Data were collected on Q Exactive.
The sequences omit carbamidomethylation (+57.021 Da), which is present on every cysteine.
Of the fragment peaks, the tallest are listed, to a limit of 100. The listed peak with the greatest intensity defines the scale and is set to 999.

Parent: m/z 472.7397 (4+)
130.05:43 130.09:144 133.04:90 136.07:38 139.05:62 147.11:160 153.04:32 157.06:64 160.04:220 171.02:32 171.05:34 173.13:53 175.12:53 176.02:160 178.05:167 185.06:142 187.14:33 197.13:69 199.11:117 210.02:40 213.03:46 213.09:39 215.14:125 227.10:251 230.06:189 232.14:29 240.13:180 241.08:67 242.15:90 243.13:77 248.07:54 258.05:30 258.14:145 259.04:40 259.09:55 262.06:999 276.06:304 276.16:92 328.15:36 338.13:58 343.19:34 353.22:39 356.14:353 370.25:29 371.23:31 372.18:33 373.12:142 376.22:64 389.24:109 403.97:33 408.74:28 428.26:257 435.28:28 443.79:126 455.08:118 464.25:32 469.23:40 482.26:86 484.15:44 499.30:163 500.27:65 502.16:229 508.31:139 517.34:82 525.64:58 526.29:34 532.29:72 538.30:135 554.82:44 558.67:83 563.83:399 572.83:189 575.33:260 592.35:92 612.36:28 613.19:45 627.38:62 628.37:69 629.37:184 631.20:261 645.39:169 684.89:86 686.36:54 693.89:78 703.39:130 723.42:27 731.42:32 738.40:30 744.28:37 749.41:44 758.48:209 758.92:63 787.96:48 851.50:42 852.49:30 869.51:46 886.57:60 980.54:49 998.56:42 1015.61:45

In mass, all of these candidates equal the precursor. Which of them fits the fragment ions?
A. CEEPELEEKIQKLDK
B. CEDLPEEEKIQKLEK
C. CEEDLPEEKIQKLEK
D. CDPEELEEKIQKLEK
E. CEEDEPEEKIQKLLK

Select D (CDPEELEEKIQKLEK).

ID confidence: 99%
Identified fragments: 147.11 [y1 +K], 276.16 [y2 +E], 389.24 [y3 +L], 517.34 [y4 +K], 645.39 [y5 +Q], 886.57 [y7 +KI], 443.79 [y7(2+)], 1015.61 [y8 +E], 508.31 [y8(2+)], 572.83 [y9(2+) +E], 629.37 [y10(2+) +L], 693.89 [y11(2+) +E], 538.30 [y13(3+) +PE], 403.97 [y13(4+)], 276.06 [b2 +CD], 373.12 [b3 +P], 502.16 [b4 +E], 631.20 [b5 +E], 744.28 [b6 +L], 130.09 [y1-NH3], 258.14 [y2-H2O], 371.23 [y3-H2O], 627.38 [y5-H2O], 435.28 [y7-NH3(2+)], 499.30 [y8-H2O(2+)], 563.83 [y9-H2O(2+)], 684.89 [y11-H2O(2+)], 749.41 [y12-H2O(2+)], 258.05 [b2-H2O], 484.15 [b4-H2O], 613.19 [b5-H2O], 133.04 [a1], 248.07 [a2], 199.11 [internal-PE-CO], 213.09 [internal-DP], 215.14 [internal-EL-CO], 227.10 [internal-PE], 241.08 [internal-EE-H2O], 242.15 [internal-IQ], 243.13 [internal-EL], 259.09 [internal-EE], 338.13 [internal-PEE-H2O], 356.14 [internal-PEE], 370.25 [internal-KIQ], 372.18 [internal-EEL], 469.23 [internal-PEEL], 500.27 [internal-LEEK]